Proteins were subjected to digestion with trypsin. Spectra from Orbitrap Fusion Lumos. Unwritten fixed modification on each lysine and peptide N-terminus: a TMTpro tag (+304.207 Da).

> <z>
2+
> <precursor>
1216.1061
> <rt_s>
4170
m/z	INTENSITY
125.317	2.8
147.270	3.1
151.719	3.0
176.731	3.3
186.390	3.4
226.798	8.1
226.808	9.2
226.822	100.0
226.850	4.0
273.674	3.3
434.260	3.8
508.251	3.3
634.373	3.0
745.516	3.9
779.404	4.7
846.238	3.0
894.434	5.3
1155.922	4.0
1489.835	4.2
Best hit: ELSQQYQQLDDEYLQAR
Match probability: 90%
Mods: only the fixed ones | Bond coverage: 4 of 16 | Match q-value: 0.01 | Order not fixed by the main ion series: L2-S3, Q4-D10, E12-R17
Peaks accounted for: b1 434.260 | b3 634.373 | y6 779.404 | y7 894.434